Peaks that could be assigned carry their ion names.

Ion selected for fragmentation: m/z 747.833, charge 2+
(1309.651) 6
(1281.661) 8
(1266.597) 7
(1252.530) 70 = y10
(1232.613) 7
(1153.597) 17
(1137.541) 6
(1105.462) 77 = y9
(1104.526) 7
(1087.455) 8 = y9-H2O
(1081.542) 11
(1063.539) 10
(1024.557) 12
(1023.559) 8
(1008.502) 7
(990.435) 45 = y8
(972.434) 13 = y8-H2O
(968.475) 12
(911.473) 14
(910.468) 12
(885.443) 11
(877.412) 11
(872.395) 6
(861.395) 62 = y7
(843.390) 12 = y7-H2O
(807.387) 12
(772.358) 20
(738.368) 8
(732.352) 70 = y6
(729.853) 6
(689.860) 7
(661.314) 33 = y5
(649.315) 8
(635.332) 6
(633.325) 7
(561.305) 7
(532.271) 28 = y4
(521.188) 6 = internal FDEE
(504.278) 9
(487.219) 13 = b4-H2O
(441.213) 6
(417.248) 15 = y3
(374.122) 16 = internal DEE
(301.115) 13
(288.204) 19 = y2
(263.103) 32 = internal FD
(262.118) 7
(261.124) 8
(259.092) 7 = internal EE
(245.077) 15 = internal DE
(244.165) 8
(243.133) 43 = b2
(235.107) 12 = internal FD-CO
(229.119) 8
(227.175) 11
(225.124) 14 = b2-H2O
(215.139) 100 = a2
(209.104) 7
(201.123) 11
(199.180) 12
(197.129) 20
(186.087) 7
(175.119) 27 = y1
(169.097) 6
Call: ELFDEEAEDELR
Estimated probability: 99%
Alternative assignments: n/a
Modifications: none
Formula: C63H95N15O27
Share of listed intensity explained: 66%
Backbone bonds with an ion: 10 of 11
Protein: Probable inorganic carbon transporter subunit DabA (dabA, O67026)
Species: Aquifex aeolicus

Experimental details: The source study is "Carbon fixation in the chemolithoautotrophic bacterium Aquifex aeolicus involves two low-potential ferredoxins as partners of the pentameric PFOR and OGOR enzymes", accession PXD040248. The specimen is from Aquifex aeolicus. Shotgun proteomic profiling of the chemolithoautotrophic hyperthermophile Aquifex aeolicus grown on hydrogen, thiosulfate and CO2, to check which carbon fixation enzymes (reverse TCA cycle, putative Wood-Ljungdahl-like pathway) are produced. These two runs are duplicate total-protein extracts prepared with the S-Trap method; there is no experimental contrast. Conditions of this sample: strain: VF5; material: cells; medium: SME mineral medium with thiosulfate under H2/CO2; time: late exponential phase; extract: total protein extract (5% SDS), S-Trap digestion. Digest: trypsin. Acquired on Q Exactive with HCD.